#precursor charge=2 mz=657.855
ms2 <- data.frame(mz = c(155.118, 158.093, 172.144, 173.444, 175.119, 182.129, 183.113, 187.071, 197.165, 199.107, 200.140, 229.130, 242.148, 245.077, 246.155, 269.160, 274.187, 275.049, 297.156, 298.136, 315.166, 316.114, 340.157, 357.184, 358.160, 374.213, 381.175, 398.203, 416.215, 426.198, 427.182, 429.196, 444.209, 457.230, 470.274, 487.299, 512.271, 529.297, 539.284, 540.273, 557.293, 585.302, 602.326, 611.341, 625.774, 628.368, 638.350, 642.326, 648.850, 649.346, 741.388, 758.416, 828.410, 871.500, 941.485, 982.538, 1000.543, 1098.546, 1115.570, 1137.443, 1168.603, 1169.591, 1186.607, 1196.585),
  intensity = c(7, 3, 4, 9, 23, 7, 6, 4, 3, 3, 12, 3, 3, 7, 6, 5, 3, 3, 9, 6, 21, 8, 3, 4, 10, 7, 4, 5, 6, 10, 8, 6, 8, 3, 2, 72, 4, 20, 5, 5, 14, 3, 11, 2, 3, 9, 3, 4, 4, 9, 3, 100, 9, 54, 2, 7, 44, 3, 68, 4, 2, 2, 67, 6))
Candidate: KADELVGDLQAR (firm)
PTMs: none
Theoretical neutral mass: 1313.6939 Da
Matched intensity: 89%
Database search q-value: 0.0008
From protein: ATP-dependent RNA helicase CshA (CD630_07610, Q189V7)
Taxon: Clostridioides difficile
Neutral mass: 1313.695 Da
Residues whose order the peaks leave open: V6-G7
Assignments: 758.42 y7, 487.30 y4, 1115.57 y10, 1186.61 y11, 871.50 y8, 1000.54 y9, 175.12 y1, 315.17 b3, 529.30 a5, 557.29 b5, 200.14 b2, 602.33 y5, 426.20 b4-H2O, 358.16 internal DEL, 649.35 precursor-NH3²⁺, 828.41 b8, 297.16 b3-H2O, 444.21 b4, 316.11 internal ADE, 427.18 b4-NH3, 982.54 y9-H2O, 245.08 internal DE, 374.21 y3, 182.13 b2-H2O, 416.22 a4, 183.11 b2-NH3, 429.20 internal ADEL, 246.16 y2, 539.28 b5-H2O, 357.18 y3-NH3, 648.85 precursor-H2O²⁺, 172.14 a2, 642.33 y6-NH3, 187.07 internal AD, 229.13 y2-NH3, 1098.55 y10-NH3, 741.39 y7-NH3, 158.09 y1-NH3, 585.30 y5-NH3, 242.15 internal LQ, 457.23 internal DELV, 638.35 b6-H2O, 470.27 y4-NH3, 1168.60 y11-H2O, 1169.59 y11-NH3

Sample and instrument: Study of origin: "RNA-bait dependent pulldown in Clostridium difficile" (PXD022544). organism=Clostridioides difficile 630. Conditions of this sample: strain: 630; material: cell lysate; extract: RNA-bait pull-down eluate (streptavidin beads). Enzyme: trypsin. Acquisition: HCD on Orbitrap Fusion.